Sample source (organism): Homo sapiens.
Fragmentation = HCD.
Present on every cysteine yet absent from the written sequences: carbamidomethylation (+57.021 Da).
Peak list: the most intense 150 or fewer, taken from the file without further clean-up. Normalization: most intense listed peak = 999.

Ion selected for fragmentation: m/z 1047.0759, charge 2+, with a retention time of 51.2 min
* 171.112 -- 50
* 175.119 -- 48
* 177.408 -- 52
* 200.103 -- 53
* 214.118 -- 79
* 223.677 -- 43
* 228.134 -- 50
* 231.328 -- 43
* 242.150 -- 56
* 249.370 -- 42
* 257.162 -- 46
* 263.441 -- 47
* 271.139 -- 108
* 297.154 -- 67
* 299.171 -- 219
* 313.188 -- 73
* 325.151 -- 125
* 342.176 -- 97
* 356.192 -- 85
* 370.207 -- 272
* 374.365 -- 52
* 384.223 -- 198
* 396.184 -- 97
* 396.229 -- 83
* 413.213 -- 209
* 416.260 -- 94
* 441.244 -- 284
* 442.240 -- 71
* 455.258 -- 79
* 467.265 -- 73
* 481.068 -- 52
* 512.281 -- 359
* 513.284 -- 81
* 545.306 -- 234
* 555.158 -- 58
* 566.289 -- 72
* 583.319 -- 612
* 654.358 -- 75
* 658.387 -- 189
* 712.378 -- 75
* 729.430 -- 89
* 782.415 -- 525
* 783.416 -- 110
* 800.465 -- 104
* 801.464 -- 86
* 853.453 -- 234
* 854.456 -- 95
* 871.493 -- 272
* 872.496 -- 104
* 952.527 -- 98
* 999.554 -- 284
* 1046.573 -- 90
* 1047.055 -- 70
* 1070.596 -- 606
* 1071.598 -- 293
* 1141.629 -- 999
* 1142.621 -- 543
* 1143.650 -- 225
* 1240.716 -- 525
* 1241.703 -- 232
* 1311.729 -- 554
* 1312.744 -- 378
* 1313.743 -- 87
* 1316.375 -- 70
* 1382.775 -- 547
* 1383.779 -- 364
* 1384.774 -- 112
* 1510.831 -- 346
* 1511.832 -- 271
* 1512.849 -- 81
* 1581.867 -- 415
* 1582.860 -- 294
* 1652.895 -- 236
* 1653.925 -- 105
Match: AVQAAAAQAAVAAQAAALEQLR
Match probability: 99%
Modifications: none
Chemical formula: C89H153N29O29
Monoisotopic mass: 2092.1389 Da
Precursor mass error: -0.8 ppm
Bond coverage: 19 of 21
Protein: AT-rich interactive domain-containing protein 3A (ARID3A, Q99856)
Organism: Homo sapiens
Peak assignments:
- b2, 171.112
- y1, 175.119
- internal-QA, 200.103
- internal-AAA, 214.118
- internal-VQ, 228.134
- internal-QL, 242.150
- internal-QAA, 271.139
- b3, 299.171
- internal-AAVA, 313.188
- internal-QAAA, 342.176
- b4, 370.207
- y3, 416.260
- b5, 441.244
- b6, 512.281
- b6 13C, 513.284
- y4, 545.306
- b7-NH3, 566.289
- b7, 583.319
- y5, 658.387
- y6, 729.430
- b9, 782.415
- b9 13C, 783.416
- y7, 800.465
- y7 13C, 801.464
- b10, 853.453
- b10 13C, 854.456
- y8, 871.493
- y8 13C, 872.496
- b11, 952.527
- y9, 999.554
- y10, 1070.596
- y10 13C, 1071.598
- y11, 1141.629
- y13, 1311.729
- y14, 1382.775
- y14 13C, 1383.779
- y14 13C2, 1384.774
- y15, 1510.831
- y15 13C, 1511.832
- y16, 1581.867
- y16 13C, 1582.860
- y17, 1652.895